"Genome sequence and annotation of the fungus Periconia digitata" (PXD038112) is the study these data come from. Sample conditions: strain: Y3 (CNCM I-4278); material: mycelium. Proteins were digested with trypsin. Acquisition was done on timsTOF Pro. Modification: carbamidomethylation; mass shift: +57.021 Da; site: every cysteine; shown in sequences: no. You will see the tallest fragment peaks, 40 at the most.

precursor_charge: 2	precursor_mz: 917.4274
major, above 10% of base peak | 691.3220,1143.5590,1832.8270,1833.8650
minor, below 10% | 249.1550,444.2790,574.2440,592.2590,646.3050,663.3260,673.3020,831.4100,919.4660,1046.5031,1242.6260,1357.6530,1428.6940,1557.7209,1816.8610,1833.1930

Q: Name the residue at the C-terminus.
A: Lysine, K.

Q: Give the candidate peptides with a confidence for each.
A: YLEADVPQSDNGTPSIK (prob. 90%)

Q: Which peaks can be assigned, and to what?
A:
| m/z | ion |
|---|---|
| 249.1550 | a2+ |
| 444.2790 | y4+ |
| 574.2440 | b5-H2O+ |
| 592.2590 | b5+ |
| 691.3220 | b6+ |
| 831.4100 | y8+ |
| 1046.5031 | y10+ |
| 1143.5590 | y11+ |
| 1242.6260 | y12+ |
| 1357.6530 | y13+ |
| 1428.6940 | y14+ |
| 1557.7209 | y15+ |
| 1833.8650 | precursor+ |

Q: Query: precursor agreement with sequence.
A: Expected m/z 917.4469; deviation -21.2 ppm.

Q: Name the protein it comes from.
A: SWIRM-domain-containing protein (PDIGIT_LOCUS7167, A0A9W4XJQ0), residues 446 to 462.

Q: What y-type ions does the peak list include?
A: y4, y8, y10, y11, y12, y13, y14 and y15.

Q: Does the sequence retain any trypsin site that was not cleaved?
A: None present.